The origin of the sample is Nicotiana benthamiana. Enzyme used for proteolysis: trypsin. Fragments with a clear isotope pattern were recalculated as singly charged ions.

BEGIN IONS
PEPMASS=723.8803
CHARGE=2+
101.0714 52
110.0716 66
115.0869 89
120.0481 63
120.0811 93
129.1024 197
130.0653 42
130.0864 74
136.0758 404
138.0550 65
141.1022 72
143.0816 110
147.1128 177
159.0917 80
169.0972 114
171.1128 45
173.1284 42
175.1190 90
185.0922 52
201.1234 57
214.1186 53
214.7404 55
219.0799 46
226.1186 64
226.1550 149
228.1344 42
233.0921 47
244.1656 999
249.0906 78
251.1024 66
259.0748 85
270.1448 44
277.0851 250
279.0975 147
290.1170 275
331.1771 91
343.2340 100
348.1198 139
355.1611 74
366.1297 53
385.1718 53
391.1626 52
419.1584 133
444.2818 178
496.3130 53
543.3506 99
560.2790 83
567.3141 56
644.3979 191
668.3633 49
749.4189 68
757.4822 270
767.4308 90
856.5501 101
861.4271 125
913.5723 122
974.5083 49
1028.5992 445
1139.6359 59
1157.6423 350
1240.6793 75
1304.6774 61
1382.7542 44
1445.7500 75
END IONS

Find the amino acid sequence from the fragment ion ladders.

The neutral mass calculated from the precursor m/z 723.8803 and charge 2+ is 1445.746 Da.

Reading the y ions from the C-terminus, with water plus a proton (19.018) as the start:
y1 147.1128: +128.0950 = K
y2 244.1656: +97.0528 = P
y3 343.2340: +99.0684 = V
y4 444.2818: +101.0478 = T
y5 543.3506: +99.0688 = V
y6 644.3979: +101.0473 = T
y7 757.4822: +113.0843 = L/I
y8 856.5501: +99.0679 = V
y9 913.5723: +57.0222 = G
y10 1028.5992: +115.0269 = a gap consistent with D
y11 1157.6423: +129.0431 = E
y12 1304.6774: +147.0351 = M(+15.99)
Going from the last y ion to the whole peptide (MH+): 142.08 = a gap consistent with A + A

b ladder, starting at 1.007 for a proton, read from the N-terminus:
b2 143.0816: +142.0743 = a gap consistent with A + A
b3 290.1170: +147.0354 = M(+15.99)
b4 419.1584: +129.0414 = E

What the steps support is (142.0743 Da)M[Oxidation]E(115.0269 Da)GVLTVTVPK; they leave the rest open. I and L are not distinguished.

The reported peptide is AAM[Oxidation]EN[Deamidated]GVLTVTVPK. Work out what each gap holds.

142.0743 = AA (calculated 142.074)
115.0269 = N[Deamidated] (calculated 115.027)
Peptide mass: 1445.744 Da (calculated).

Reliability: 99%
Explained peaks: 244.1656 (y2), 1028.5992 (y10), 1157.6423 (y11), 290.1170 (b3), 757.4822 (y7), 277.0851 (int M[Oxidation]E), 129.1024 (y1-H2O), 644.3979 (y6), 444.2818 (y4), 147.1128 (y1), 226.1550 (y2-H2O), 348.1198 (int AM[Oxidation]E), 419.1584 (b4), 913.5723 (y9), 143.0816 (b2), 856.5501 (y8), 343.2340 (y3), 543.3506 (y5), 115.0869 (a2), 259.0748 (int M[Oxidation]E-H2O), 249.0906 (int M[Oxidation]E-CO), 1240.6793 (y12-CH4SO), 355.1611 (b4-CH4SO), 130.0864 (y1-NH3), 226.1186 (b3-CH4SO), 1304.6774 (y12), 1139.6359 (y11-H2O), 201.1234 (int TV), 391.1626 (a4), 219.0799 (int AM[Oxidation]), 173.1284 (int TV-CO)